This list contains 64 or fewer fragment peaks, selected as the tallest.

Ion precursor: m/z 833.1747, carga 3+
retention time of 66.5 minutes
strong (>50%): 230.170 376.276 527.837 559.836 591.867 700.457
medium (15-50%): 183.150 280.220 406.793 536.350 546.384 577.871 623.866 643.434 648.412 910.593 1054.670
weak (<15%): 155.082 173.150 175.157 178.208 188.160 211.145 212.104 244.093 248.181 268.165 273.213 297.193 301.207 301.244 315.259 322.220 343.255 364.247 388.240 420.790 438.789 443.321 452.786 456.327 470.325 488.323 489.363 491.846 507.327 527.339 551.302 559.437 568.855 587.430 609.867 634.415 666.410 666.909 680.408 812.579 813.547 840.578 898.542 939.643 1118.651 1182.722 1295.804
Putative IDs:
  (+229.16)-K(+229.16)M(+15.99)GLVDQLVEPLGPGIK(+229.16) - 99%
Molecular formula: C105[13C]12H200N23[15N]3O30S; Theoretical neutral mass: 2496.4958 Da; Precursor mass error: +2.6 ppm; Intensity explained: 49%; Protein match: Trifunctional enzyme subunit alpha, mitochondrial (Hadha, Q8BMS1); Protein positions: 214-230; Precursor neutral mass: 2496.502 Da; Order not shown by the fragments: M2-L4, V5-D6, V9-E10
Fragment matches: 212.10 (GPG internal), 230.17 (intact tag), 268.17 (PLG internal), 322.22 (y_4²⁺), 376.28 (y_1), 452.79 (b_4²⁺), 489.36 (y_2), 546.38 (y_3), 559.44 (a_1), 559.84 (b_6²⁺), 587.43 (b_1), 623.87 (b_7²⁺), 643.43 (y_4), 680.41 (b_8²⁺), 700.46 (y_5), 813.55 (y_6), 910.59 (y_7), 939.64 (b_5-CH4SO), 1054.67 (b_6-CH4SO), 1182.72 (b_7-CH4SO), 1295.80 (b_8-CH4SO)

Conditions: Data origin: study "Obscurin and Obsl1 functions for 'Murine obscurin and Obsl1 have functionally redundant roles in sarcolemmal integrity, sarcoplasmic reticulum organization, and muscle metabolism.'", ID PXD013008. Origin (species): Mus musculus. Experimental condition: run type: fraction series; material: soleus muscle. Digestion: trypsin. Instrument and fragmentation method: LTQ Orbitrap Elite, HCD.